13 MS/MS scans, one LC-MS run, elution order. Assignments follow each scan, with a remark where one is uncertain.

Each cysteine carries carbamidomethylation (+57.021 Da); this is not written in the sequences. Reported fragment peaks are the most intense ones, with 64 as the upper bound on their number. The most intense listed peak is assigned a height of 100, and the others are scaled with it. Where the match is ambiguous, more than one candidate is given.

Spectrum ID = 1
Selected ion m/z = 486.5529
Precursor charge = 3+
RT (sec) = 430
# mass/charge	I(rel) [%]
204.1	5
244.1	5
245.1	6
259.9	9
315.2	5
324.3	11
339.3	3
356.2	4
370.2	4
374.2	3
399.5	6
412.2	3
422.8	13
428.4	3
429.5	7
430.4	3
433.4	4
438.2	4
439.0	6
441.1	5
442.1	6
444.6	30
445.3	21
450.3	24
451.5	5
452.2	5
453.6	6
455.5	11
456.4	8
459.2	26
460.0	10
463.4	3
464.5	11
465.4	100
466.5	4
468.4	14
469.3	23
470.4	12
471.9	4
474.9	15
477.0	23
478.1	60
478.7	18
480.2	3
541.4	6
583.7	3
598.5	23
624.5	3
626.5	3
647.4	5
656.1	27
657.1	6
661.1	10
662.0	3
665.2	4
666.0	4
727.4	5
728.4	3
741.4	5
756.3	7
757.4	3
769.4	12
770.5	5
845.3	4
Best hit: M(ox)DNYRDENRTK
Chance of being right: 0.98
Molecular formula: C57H92N20O23S | Mass error: +0.3 ppm | Share of listed intensity explained: 13% | Bonds covered: 5 of 10 | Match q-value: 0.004
Fragment ions: 259.9: y4^2, 324.3: y5^2, 460.0: y7^2, 541.4: y8^2, 598.5: y9^2, 245.1: b2-H2O, 656.1: y10^2 or b10^2

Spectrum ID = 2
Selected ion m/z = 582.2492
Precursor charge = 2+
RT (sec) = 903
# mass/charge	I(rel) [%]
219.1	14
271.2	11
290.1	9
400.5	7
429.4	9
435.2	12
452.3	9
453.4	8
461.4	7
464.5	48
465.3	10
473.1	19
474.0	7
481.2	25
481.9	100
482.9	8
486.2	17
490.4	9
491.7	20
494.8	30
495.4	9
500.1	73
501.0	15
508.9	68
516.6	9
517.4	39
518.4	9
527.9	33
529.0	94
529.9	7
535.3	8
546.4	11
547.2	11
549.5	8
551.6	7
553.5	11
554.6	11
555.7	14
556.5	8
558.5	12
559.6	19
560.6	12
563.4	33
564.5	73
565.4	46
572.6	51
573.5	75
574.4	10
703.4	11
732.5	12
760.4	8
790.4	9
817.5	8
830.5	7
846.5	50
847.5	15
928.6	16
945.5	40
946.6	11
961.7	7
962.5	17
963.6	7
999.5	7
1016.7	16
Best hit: WMNRDGGQAE
Chance of being right: 0.85
Molecular formula: C47H70N16O17S | Mass error: +1.1 ppm | Share of listed intensity explained: 26% | Bonds covered: 7 of 9 | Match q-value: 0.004
Fragment ions: 219.1: y2, 461.4: y5, 732.5: y7, 846.5: y8, 703.4: b5, 760.4: b6, 817.5: b7, 945.5: b8, 1016.7: b9, 508.9: b9^2, 928.6: b8-NH3, 999.5: b9-NH3, 290.1: a2, 573.5: precursor-H2O^2, 847.5: y8 iso1, 946.6: b8 iso1

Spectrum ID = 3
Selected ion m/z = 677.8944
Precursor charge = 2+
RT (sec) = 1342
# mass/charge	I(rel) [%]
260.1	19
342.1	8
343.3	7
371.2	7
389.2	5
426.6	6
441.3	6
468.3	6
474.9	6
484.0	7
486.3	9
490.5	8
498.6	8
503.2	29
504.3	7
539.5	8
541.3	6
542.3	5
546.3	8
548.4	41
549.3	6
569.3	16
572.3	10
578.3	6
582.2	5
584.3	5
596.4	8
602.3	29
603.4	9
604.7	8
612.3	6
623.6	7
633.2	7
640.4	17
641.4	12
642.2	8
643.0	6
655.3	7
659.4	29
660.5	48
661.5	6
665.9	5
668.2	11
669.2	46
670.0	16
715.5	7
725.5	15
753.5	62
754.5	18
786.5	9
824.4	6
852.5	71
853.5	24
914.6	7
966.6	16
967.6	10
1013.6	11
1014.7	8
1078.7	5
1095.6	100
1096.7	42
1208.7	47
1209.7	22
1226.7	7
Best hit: GQRVQAIVNELK
Chance of being right: 0.99
Molecular formula: C58H103N19O18 | Mass error: +1.0 ppm | Share of listed intensity explained: 71% | Bonds covered: 9 of 11 | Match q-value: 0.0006
Fragment ions: 260.1: y2, 389.2: y3, 503.2: y4, 602.3: y5, 715.5: y6, 786.5: y7, 914.6: y8, 1013.6: y9, 342.1: b3, 441.3: b4, 569.3: b5, 640.4: b6, 753.5: b7, 852.5: b8, 966.6: b9, 1095.6: b10, 548.4: b10^2, 1208.7: b11, 371.2: y3-H2O, 486.3: y4-NH3, 584.3: y5-H2O, 1078.7: b10-NH3, 541.3: a5, 725.5: a7, 669.2: precursor-H2O^2, 504.3: y4 iso1, 603.4: y5 iso1, 754.5: b7 iso1, 853.5: b8 iso1, 967.6: b9 iso1, 1014.7: y9 iso1, 1096.7: b10 iso1, 1209.7: b11 iso1

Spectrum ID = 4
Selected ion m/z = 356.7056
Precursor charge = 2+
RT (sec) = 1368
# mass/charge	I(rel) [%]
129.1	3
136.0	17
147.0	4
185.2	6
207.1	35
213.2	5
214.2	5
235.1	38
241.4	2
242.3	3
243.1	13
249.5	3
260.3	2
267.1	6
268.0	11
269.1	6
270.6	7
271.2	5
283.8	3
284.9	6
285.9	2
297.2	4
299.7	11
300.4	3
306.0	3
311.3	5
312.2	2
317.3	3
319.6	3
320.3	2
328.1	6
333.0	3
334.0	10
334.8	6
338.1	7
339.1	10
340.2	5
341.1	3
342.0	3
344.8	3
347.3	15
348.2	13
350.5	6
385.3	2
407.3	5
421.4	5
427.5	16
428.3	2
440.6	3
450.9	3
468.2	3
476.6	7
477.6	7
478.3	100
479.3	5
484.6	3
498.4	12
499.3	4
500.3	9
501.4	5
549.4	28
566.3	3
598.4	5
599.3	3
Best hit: no reliable match

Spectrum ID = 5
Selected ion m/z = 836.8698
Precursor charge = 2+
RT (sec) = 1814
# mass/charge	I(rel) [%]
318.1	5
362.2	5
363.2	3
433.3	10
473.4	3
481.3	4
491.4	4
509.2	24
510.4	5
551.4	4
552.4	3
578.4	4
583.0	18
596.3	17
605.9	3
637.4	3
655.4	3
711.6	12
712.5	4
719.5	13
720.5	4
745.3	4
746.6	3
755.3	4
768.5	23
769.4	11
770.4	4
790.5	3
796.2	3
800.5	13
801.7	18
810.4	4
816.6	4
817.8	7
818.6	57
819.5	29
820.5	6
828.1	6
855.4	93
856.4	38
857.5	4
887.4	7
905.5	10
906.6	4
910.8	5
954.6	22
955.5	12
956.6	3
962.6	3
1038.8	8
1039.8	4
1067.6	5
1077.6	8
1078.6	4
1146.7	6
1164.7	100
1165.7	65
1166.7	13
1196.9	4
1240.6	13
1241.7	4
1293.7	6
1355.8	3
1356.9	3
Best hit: unassigned

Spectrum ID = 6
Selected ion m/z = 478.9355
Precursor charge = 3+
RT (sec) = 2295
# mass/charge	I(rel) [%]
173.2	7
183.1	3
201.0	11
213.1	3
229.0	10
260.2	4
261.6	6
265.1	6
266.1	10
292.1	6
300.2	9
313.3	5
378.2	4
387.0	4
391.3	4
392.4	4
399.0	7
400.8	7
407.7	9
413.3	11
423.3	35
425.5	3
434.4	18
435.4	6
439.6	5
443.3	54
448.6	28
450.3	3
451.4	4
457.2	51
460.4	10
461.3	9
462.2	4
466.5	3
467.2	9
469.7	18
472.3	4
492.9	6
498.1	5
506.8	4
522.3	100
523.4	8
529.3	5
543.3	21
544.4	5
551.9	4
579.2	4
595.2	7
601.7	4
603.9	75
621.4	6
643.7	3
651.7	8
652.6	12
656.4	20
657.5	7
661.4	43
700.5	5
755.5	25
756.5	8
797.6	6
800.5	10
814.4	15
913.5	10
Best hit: LDKLETNVDFLK
Chance of being right: 0.90
Molecular formula: C65H107N15O21 | Mass error: +5.6 ppm | Share of listed intensity explained: 41% | Bonds covered: 7 of 11 | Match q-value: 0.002
Fragment ions: 260.2: y2, 522.3: y4, 621.4: y5, 603.9: y10^2, 661.4: y11^2, 300.2: b5^2, 700.5: b6, 814.4: b7, 407.7: b7^2, 913.5: b8, 457.2: b8^2, 523.4: y4 iso1

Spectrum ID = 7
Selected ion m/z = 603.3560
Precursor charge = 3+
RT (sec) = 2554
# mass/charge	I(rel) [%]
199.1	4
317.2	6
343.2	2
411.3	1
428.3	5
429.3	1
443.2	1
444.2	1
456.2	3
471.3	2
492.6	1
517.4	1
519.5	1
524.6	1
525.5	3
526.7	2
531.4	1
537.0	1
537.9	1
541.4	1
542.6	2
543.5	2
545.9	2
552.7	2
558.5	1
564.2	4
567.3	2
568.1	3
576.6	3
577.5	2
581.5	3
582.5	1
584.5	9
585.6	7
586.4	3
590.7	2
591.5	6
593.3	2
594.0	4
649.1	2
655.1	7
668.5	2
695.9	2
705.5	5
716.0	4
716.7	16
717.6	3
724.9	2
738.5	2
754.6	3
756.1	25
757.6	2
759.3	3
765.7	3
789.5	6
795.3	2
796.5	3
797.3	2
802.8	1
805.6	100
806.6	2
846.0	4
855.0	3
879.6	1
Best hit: VVVTTPELLERIPVDK
Chance of being right: 0.90
Molecular formula: C82H142N20O25 | Mass error: +0.4 ppm | Share of listed intensity explained: 48% | Bonds covered: 5 of 15 | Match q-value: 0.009
Fragment ions: 655.1: y11^2, 705.5: y12^2, 756.1: y13^2, 805.6: y14^2, 855.0: y15^2, 199.1: b2, 343.2: y3-H2O

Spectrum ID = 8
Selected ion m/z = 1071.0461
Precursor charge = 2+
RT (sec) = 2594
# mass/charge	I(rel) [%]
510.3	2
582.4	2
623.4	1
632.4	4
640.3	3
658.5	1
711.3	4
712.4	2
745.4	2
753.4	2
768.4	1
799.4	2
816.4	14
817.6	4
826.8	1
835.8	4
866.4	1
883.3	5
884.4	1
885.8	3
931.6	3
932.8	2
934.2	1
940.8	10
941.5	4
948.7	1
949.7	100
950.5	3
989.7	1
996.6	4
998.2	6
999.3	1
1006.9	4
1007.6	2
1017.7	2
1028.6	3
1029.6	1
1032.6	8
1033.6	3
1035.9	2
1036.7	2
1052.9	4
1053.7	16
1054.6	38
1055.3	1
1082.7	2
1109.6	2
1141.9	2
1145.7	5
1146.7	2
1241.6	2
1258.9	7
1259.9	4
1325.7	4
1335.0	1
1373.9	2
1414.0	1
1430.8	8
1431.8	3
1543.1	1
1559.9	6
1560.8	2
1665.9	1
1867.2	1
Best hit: AGDPLQEGDIITDAIRSNQK
Chance of being right: 0.99
Molecular formula: C89H149N27O34 | Mass error: +0.8 ppm | Share of listed intensity explained: 63% | Bonds covered: 11 of 19 | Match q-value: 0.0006
Fragment ions: 632.4: y5, 745.4: y6, 816.4: y7, 931.6: y8, 1032.6: y9, 1145.7: y10, 1258.9: y11, 1430.8: y13, 1559.9: y14, 949.7: y17^2, 711.3: b7, 883.3: b9, 996.6: b10, 1109.6: b11, 1325.7: b13, 1665.9: b16, 799.4: y7-NH3, 1241.6: y11-NH3, 940.8: y17-H2O^2, 712.4: b7 iso1, 817.6: y7 iso1, 884.4: b9 iso1, 1033.6: y9 iso1, 1146.7: y10 iso1, 1259.9: y11 iso1, 1431.8: y13 iso1, 1560.8: y14 iso1

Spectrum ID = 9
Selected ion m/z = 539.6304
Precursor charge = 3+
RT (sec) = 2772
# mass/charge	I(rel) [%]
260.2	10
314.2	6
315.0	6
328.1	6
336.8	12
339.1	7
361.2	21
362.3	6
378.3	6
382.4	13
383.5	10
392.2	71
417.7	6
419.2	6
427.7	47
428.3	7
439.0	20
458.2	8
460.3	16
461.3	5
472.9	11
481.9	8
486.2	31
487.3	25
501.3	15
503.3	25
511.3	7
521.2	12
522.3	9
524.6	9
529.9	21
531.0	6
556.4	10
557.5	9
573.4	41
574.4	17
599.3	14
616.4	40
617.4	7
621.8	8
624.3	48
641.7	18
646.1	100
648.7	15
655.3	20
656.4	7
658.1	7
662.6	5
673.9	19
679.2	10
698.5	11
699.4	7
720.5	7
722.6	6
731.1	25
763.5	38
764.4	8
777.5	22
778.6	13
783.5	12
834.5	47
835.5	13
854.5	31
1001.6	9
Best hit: no peptide assigned

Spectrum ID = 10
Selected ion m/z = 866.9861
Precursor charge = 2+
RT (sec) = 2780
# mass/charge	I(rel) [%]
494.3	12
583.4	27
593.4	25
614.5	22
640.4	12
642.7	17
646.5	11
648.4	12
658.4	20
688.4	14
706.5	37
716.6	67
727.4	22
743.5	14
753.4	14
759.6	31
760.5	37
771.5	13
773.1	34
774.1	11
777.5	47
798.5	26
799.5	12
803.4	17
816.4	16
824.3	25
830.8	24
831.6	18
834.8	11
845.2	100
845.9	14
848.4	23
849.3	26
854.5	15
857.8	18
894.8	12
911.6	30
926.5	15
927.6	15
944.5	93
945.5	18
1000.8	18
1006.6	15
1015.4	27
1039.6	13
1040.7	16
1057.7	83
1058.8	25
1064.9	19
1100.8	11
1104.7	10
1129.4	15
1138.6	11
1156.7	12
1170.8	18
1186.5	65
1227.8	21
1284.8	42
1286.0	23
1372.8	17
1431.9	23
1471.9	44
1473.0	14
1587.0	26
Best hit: TSIFGGIIALNREVDK
Chance of being right: 0.99
Molecular formula: C77H129N21O24 | Mass error: +3.3 ppm | Share of listed intensity explained: 44% | Bonds covered: 12 of 15 | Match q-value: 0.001
Fragment ions: 646.5: y5, 760.5: y6, 944.5: y8, 1057.7: y9, 1170.8: y10, 1227.8: y11, 614.5: y11^2, 1284.8: y12, 1431.9: y13, 716.6: y13^2, 773.1: y14^2, 1372.8: b13, 1471.9: b14, 1587.0: b15, 743.5: y6-NH3, 927.6: y8-NH3, 1039.6: y9-H2O, 658.4: b7-H2O, 771.5: b8-H2O, 648.4: a7, 945.5: y8 iso1, 1058.8: y9 iso1, 1286.0: y12 iso1, 1473.0: b14 iso1

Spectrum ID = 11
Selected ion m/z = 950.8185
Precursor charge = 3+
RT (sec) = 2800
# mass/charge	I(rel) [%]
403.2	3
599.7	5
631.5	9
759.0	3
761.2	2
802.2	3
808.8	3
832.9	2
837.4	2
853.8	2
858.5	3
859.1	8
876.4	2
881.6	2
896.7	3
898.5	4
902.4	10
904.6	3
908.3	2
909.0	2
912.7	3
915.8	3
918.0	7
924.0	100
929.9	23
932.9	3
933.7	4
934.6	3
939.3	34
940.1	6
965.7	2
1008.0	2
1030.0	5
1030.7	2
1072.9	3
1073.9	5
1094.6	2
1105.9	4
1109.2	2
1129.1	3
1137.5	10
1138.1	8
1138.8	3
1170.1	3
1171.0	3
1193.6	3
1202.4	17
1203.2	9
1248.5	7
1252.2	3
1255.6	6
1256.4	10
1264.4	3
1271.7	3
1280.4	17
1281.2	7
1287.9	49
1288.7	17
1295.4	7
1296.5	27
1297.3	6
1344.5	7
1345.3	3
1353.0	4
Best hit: QYGVESQEVLNQVDRLNRM(ox)ISDLK
Chance of being right: 0.99
Molecular formula: C120H200N36O42S | Mass error: -0.2 ppm | Share of listed intensity explained: 24% | Bonds covered: 9 of 23 | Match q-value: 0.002
Fragment ions: 631.5: y10^2, 965.7: y16^2, 1030.0: y17^2, 1137.5: y19^2, 1202.4: y20^2, 1280.4: y22^2, 929.9: b16^2, 1138.8: b19^2, 1296.5: b22^2, 902.4: b23^3 or y23-H2O^3

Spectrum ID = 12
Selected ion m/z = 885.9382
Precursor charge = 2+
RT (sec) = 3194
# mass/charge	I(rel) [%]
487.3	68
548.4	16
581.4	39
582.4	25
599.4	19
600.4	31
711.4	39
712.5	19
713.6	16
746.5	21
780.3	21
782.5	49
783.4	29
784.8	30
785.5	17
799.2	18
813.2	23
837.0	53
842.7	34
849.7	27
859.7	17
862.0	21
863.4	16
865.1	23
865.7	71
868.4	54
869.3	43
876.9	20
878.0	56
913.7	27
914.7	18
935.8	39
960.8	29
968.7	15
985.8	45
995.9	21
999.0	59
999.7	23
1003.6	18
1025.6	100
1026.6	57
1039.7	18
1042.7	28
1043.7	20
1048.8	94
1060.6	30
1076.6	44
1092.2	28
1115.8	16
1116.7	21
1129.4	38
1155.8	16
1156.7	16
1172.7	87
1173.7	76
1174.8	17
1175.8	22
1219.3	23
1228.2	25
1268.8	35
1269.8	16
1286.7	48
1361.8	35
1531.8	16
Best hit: ELENLFGSVAYQSWK
Chance of being right: 0.90
Molecular formula: C82H119N19O25 | Mass error: -0.3 ppm | Share of listed intensity explained: 29% | Bonds covered: 5 of 14 | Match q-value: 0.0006
Fragment ions: 548.4: y4, 711.4: y5, 782.5: y6, 1025.6: y9, 1172.7: y10, 599.4: b5, 746.5: b6, 1060.6: b10, 581.4: b5-H2O, 785.5: b7-H2O, 876.9: precursor-H2O^2, 712.5: y5 iso1, 783.4: y6 iso1, 1026.6: y9 iso1, 1173.7: y10 iso1

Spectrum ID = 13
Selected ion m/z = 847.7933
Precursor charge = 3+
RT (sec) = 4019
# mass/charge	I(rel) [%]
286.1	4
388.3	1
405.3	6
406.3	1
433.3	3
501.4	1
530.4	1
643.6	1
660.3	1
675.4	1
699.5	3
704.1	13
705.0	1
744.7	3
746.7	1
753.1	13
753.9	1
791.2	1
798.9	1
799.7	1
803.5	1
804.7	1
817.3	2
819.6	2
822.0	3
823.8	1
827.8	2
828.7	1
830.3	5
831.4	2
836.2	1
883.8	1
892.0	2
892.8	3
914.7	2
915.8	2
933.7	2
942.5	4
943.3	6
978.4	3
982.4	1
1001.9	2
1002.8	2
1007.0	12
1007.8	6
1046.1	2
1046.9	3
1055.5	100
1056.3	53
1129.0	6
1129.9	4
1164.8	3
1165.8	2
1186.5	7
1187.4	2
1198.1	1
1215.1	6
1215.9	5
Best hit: IGDFPGATSVYDLTSFDLIRLIK
Chance of being right: 0.99
Molecular formula: C118H185N27O35 | Mass error: +2.1 ppm | Share of listed intensity explained: 49% | Bonds covered: 4 of 22 | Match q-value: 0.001
Fragment ions: 892.0: y15^2, 942.5: y16^2, 1055.5: y19^2, 704.1: y19^3, 753.1: y20^3, 286.1: b3, 433.3: b4, 405.3: a4, 1007.0: b19^2 or y18^2

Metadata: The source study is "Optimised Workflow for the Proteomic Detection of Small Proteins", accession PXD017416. The sample is from Bacillus subtilis subsp. subtilis str. 168. Experimental condition: strain: 168 trp+; material: cells (intracellular proteins); extract: Lys-C digest; method: LTQ Orbitrap Elite, CID. Precursors were fragmented using CID. Fragments were measured at unit resolution, so match them within 0.5 m/z.